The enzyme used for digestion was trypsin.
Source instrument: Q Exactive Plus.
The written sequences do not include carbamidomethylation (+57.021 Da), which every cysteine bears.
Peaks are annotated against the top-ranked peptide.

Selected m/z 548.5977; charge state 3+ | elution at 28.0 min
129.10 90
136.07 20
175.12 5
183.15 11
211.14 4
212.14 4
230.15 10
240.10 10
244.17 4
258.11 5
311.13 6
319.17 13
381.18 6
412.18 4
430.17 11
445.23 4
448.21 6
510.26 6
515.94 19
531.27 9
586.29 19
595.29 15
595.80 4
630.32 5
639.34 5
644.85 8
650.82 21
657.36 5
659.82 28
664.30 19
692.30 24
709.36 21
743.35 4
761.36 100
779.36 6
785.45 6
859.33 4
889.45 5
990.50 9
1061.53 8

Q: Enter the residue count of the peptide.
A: 14 residues long.

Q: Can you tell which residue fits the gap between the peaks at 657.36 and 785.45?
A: The residue mass of lysine (K) is 128.09, which matches the gap of 128.09.

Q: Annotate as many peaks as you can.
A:
- y1, 175.12
- y3, 319.17
- y4, 448.21
- y5, 595.29
- y7, 859.33
- y7^2, 430.17
- b6, 657.36
- b7, 785.45
- y6-H3PO4, 664.30
- y7-H3PO4, 761.36
- y7-H3PO4^2, 381.18
- y8-H3PO4, 889.45
- y8-H3PO4^2, 445.23
- y9-H3PO4, 990.50
- y10-H3PO4, 1061.53
- y10-H3PO4^2, 531.27
- y12-H3PO4^2, 659.82
- y13-H3PO4^2, 709.36
- b2-NH3, 211.14
- b6-H2O, 639.34
- prec-H3PO4^3, 515.94
- int(TK-H2O), 212.14
- int(TK), 230.15
- int(EQ-H2O), 240.10
- int(EQ), 258.11

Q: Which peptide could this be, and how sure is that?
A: KVEQATKPS[Phospho]FESGR
Certainty: very strong
Could also be: none close

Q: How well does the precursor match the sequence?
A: The error is -0.2 ppm relative to the theoretical m/z of 548.5978.

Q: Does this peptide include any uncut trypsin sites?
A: Total missed: 1 (after K1).

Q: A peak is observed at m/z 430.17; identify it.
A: m/z 430.17 = y7^2; the last 7 residues (PSFESGR), charge 2+.

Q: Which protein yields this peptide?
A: RNA-binding motif protein, X chromosome (RBMX, P38159), residues 80 to 93.